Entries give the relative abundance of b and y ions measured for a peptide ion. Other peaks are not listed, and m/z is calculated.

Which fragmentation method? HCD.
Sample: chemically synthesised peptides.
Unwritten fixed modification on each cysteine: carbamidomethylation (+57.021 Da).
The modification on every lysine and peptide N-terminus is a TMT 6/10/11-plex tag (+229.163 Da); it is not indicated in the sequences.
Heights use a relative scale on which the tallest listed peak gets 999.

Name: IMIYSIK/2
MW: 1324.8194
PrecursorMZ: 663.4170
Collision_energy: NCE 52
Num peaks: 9
343.254 999 b1+
376.276 290 y1+
474.295 619 b2+
489.360 60 y2+
576.392 60 y3+
587.379 120 b3+
739.455 20 y4+
750.442 30 b4+
837.474 10 b5+

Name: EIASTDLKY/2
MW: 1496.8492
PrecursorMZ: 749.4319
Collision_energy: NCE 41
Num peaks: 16
182.081 40 y1+
359.213 999 b1+
472.297 450 b2+
539.339 280 y2+
543.334 390 b3+
630.366 210 b4+
652.423 440 y3+
658.895 60 b8++
731.414 80 b5+
767.450 90 y4+
846.441 819 b6+
868.498 70 y5+
955.530 120 y6+
959.525 170 b7+
1026.567 160 y7+
1139.651 90 y8+

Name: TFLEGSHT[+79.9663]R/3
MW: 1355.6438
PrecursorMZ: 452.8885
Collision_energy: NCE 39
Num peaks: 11
175.119 180 y1+
247.100 20 y3++
290.616 20 y4++
319.126 10 y5++
331.218 440 b1+
478.286 999 b2+
591.370 350 b3+
637.245 30 y5+
720.413 60 b4+
777.434 60 b5+
864.466 10 b6+

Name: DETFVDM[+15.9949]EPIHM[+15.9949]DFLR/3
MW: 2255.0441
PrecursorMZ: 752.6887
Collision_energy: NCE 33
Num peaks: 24
175.119 270 y1+
288.203 40 y2+
345.197 100 b1+
417.700 410 y6++
435.271 440 y3+
474.240 170 b2+
522.768 529 y8++
550.298 190 y4+
575.287 450 b3+
660.807 80 y10++
697.334 190 y5+
718.321 30 y11++
722.356 999 b4+
780.366 80 b11++
821.424 450 b5+
834.393 210 y6+
911.397 40 b13++
936.451 779 b6+
947.477 60 y7+
1044.530 300 y8+
1083.487 70 b7+
1173.572 30 y9+
1212.529 150 b8+
1422.666 20 b10+

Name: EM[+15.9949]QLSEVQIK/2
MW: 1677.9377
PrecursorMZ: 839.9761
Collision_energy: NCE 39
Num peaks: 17
359.213 589 b1+
376.276 999 y1+
489.360 450 y2+
506.248 80 b2+
617.418 420 y3+
634.307 110 b3+
716.487 320 y4+
747.391 70 b4+
834.423 40 b5+
845.529 150 y5+
932.561 300 y6+
963.465 120 b6+
1045.646 130 y7+
1062.534 70 b7+
1173.704 80 y8+
1190.592 50 b8+
1303.677 20 b9+

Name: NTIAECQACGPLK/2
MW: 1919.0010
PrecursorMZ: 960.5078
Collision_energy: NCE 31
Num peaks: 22
344.213 400 b1+
376.276 999 y1+
445.261 659 b2+
558.345 969 b3+
586.413 649 y3+
629.382 719 b4+
643.434 779 y4+
758.425 709 b5+
803.465 809 y5+
874.502 529 y6+
918.455 290 b6+
1002.560 260 y7+
1046.514 529 b7+
1117.551 599 b8+
1162.591 729 y8+
1277.582 430 b9+
1291.634 629 y9+
1334.603 380 b10+
1362.671 999 y10+
1475.755 300 y11+
1544.740 400 b12+
1576.802 340 y12+

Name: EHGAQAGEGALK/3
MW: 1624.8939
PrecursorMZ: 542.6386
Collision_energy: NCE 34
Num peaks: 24
245.184 30 y2++
248.639 30 b2++
277.150 220 b3++
312.669 140 b4++
359.213 20 b1+
376.276 549 y1+
376.698 999 b5++
412.217 470 b6++
440.727 350 b7++
489.360 470 y2+
496.272 90 b2+
505.249 290 b8++
533.759 500 b9++
553.293 80 b3+
560.397 230 y3+
569.278 130 b10++
617.418 619 y4+
624.330 310 b4+
746.461 140 y5+
752.389 140 b5+
803.482 320 y6+
823.426 40 b6+
874.520 120 y7+
880.447 40 b7+

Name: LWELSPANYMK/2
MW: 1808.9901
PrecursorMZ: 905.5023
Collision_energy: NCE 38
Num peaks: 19
343.254 979 b1+
376.276 759 y1+
507.316 380 y2+
529.334 390 b2+
658.376 999 b3+
670.380 230 y3+
771.460 599 b4+
784.422 200 y4+
855.460 70 y5+
858.492 569 b5+
952.512 799 y6+
1026.582 80 b7+
1039.544 400 y7+
1140.625 90 b8+
1152.628 160 y8+
1281.671 120 y9+
1303.688 50 b9+
1434.729 60 b10+
1467.750 120 y10+

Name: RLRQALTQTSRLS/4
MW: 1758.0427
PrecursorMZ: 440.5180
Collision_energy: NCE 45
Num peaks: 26
106.050 132 y1+
193.639 113 b1++
219.134 132 y2+
219.157 132 b3+++
261.843 754 b4+++
285.522 452 b5+++
323.217 113 b6+++
328.232 716 b3++
346.190 57 y6++
356.900 75 b7+++
375.235 565 y3+
386.271 94 b1+
392.261 584 b4++
399.586 38 b8+++
427.780 698 b5++
462.267 999 y4+
484.322 207 b6++
499.355 57 b2+
534.846 226 b7++
563.315 999 y5+
598.875 38 b8++
655.456 38 b3+
691.373 226 y6+
783.515 38 b4+
792.421 57 y7+
854.552 38 b5+

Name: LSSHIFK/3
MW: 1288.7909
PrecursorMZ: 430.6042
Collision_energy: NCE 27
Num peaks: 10
318.718 40 y3++
327.692 679 b4++
376.276 260 y1+
384.234 270 b5++
387.247 50 y4++
457.768 40 b6++
517.318 30 b3+
523.344 999 y2+
636.428 210 y3+
654.377 300 b4+